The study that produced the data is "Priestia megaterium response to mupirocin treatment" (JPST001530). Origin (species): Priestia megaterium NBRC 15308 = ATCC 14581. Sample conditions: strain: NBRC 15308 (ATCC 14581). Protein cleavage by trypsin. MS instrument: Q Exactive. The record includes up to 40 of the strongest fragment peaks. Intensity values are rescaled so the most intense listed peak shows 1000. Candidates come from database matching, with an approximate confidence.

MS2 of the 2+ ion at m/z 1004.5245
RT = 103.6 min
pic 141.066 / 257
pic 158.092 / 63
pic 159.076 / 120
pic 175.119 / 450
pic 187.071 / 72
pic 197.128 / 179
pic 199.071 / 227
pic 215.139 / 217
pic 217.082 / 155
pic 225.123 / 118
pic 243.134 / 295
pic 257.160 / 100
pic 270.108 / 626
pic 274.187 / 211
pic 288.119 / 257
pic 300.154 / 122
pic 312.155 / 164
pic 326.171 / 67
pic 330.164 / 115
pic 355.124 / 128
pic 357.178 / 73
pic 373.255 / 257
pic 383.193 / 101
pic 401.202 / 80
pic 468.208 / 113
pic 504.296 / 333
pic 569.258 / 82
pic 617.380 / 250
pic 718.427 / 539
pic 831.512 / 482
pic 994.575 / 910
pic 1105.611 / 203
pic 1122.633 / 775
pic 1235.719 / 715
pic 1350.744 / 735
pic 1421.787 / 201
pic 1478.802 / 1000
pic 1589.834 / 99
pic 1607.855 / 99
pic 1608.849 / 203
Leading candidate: ASELEGADLQYLTLMVVR - 0.99
Explained intensity: 95%; Precursor neutral mass: 2007.034 Da
Peak labels: 141.066: b2-H2O, 158.092: y1-NH3, 159.076: b2, 175.119: y1, 187.071: int. EG, 197.128: int. LT-H2O, 199.071: int. SE-H2O, 215.139: int. LT, 217.082: int. SE, 225.123: int. EL-H2O, 243.134: int. EL, 257.160: y2-NH3, 270.108: b3-H2O, 274.187: y2, 288.119: b3, 300.154: int. LEG, 312.155: int. SEL-H2O, 330.164: int. SEL, 357.178: int. DLQ, 373.255: y3, 383.193: b4-H2O, 401.202: b4, 504.296: y4, 569.258: b6-H2O, 617.380: y5, 718.427: y6, 831.512: y7, 994.575: y8, 1105.611: y9-NH3, 1122.633: y9, 1235.719: y10, 1350.744: y11, 1421.787: y12, 1478.802: y13, 1589.834: y14-H2O, 1607.855: y14